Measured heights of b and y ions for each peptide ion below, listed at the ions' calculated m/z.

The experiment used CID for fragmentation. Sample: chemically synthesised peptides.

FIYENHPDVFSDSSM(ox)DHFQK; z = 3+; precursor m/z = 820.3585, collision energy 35
261.160 5 b2
275.171 2 y2
280.153 1 y4²⁺
411.184 2 y6²⁺
422.240 7 y3
424.223 4 b3
451.214 1 b7²⁺
498.216 15 y8²⁺
508.727 1 b8²⁺
553.266 3 b4
555.730 2 y9²⁺
558.261 3 b9²⁺
559.299 10 y4
599.246 12 y10²⁺
631.796 2 b10²⁺
667.309 4 b5
674.326 7 y5
675.312 3 b11²⁺
722.314 14 y12²⁺
776.341 9 b13²⁺
779.828 8 y13²⁺
804.367 20 b6
821.361 1 y6
828.354 25 y14²⁺
893.375 1 b15²⁺
901.420 2 b7
908.393 7 y7
953.905 30 y16²⁺
995.425 9 y8
1016.447 7 b8
1018.426 17 y17²⁺
1019.418 20 b17²⁺
1099.958 100 y18²⁺
1110.452 7 y9
1115.516 7 b9
1197.484 8 y10
1262.584 4 b10
1344.552 3 y11
1349.616 2 b11
1443.621 1 y12
1464.643 5 b12
1558.648 1 y13
1638.707 1 b14
1655.701 1 y14
1900.769 1 b16

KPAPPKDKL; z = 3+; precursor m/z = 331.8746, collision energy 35
132.102 2 y1
197.626 1 b4²⁺
226.155 2 b2
246.152 1 b5²⁺
252.163 1 y4²⁺
260.197 2 y2
297.192 2 b3
300.689 1 y5²⁺
349.216 17 y6²⁺
367.713 5 b7²⁺
375.224 4 y3
384.734 4 y7²⁺
394.245 2 b4
433.261 100 y8²⁺
491.298 1 b5
503.319 2 y4
600.372 2 y5
619.393 1 b6
697.424 7 y6
734.420 1 b7
768.461 1 y7

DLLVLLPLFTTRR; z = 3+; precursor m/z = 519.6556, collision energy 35
166.114 1 y2²⁺
175.119 1 y1
216.638 1 y3²⁺
229.118 20 b2
267.161 1 y4²⁺
331.220 1 y2
342.202 20 b3
397.238 1 y6²⁺
432.268 1 y3
441.271 21 b4
445.764 3 y7²⁺
502.306 19 y8²⁺
533.315 1 y4
554.355 5 b5
558.848 46 y9²⁺
608.382 88 y10²⁺
664.924 100 y11²⁺
667.439 3 b6
680.384 1 y5
721.466 1 y12²⁺
764.492 1 b7
793.468 1 y6
890.521 1 y7

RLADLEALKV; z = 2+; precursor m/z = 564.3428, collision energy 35
246.181 13 y2
270.192 1 b2
280.176 1 y5²⁺
285.174 1 b5²⁺
336.718 1 y6²⁺
341.230 1 b3
349.695 1 b6²⁺
359.265 3 y3
385.214 4 b7²⁺
394.232 1 y7²⁺
430.302 7 y4
441.756 2 b8²⁺
456.257 23 b4
486.292 1 y9²⁺
505.803 1 b9²⁺
569.341 2 b5
672.429 15 y6
698.383 19 b6
769.420 33 b7
787.456 1 y7
858.493 1 y8
882.504 100 b8
971.577 1 y9
1010.599 3 b9